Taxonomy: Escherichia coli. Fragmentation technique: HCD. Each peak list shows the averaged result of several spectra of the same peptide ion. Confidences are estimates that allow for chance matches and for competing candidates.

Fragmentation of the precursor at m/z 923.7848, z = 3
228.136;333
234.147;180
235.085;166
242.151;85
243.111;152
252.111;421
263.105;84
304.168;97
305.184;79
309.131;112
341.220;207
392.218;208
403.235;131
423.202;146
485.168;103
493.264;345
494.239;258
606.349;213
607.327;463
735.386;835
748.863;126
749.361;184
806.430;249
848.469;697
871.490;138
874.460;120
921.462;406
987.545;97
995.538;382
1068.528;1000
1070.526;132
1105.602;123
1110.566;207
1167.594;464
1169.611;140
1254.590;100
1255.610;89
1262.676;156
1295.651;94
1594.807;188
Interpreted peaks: [(234.147, "y2"), (305.184, "y3"), (392.218, "y4"), (493.264, "y5"), (606.349, "y6"), (735.386, "y7"), (806.430, "y8"), (921.462, "y9"), (1068.528, "y10"), (1167.594, "y11"), (1295.651, "y12"), (748.863, "y14++"), (1255.610, "b12-H2O"), (228.136, "int(QV)"), (242.151, "int(LQ)"), (243.111, "int(NQ)"), (263.105, "int(FD)"), (341.220, "int(QVL)"), (749.361, "y14++ iso1")]
Peptide call: [Methyl]-M[Oxidation]GPGQVLQLFDGSNQVFDAEITSASK
Confidence: 0.85
Lower-ranked matches: [Methyl]-MGP[Oxidation]GQVLQLFDGSNQVFDAEITSASK, 0.05
Too few site-determining ions to place the modification firmly.
PTMs: methylation on the N-terminus and oxidation on M1
Calculated mass: 2768.3327 Da
Matched intensity: 55%
Order not fixed by the main ion series: M1-G12, S13-N14, S25-K26